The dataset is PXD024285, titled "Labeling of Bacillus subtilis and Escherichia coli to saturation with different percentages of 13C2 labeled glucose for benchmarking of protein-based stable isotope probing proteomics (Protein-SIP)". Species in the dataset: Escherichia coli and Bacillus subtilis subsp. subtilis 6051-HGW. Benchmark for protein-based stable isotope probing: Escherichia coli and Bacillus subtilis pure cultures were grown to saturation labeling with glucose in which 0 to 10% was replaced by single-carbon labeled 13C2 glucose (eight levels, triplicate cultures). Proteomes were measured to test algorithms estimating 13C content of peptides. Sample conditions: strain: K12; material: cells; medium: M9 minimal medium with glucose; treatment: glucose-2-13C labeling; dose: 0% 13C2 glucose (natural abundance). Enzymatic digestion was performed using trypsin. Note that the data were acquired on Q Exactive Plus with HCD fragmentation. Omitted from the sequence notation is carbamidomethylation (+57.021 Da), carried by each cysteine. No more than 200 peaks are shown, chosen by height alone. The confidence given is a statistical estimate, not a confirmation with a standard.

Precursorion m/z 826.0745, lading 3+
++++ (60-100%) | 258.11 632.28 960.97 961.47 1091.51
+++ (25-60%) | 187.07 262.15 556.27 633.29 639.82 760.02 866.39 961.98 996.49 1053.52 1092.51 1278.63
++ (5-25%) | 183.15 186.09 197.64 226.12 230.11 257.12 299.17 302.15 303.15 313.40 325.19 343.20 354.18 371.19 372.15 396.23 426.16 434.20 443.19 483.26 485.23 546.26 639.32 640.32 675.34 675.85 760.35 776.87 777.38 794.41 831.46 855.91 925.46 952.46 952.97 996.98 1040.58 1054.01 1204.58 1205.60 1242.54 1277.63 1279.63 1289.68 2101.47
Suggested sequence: ADAINAPLSANSFLPQPHPGNCGK (probable, 90%)
Mods: only the fixed ones
Precursor mass error: +2.1 ppm
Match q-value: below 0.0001
Protein: Ribonuclease I (rna, P21338)
Location: 236-259
Observed mass: 2475.202 Da
Peak assignments:
mz,ion
632.28,y6
866.39,y8
1091.51,y10
546.26,y10²⁺
1204.58,y11
776.87,y14²⁺
855.91,y16²⁺
960.97,y18²⁺
996.49,y19²⁺
1053.52,y20²⁺
187.07,b2
258.11,b3
371.19,b4
485.23,b5
556.27,b6
952.46,y18-NH3²⁺
230.11,a3
343.20,a4
186.09,NA internal
226.12,PQ internal
299.17,AIN internal
396.23,INAP internal
483.26,PLSAN internal
633.29,y6+i
777.38,y14²⁺+i
961.47,y18²⁺+i
961.98,y18²⁺+2i
996.98,y19²⁺+i
1054.01,y20²⁺+i
1092.51,y10+i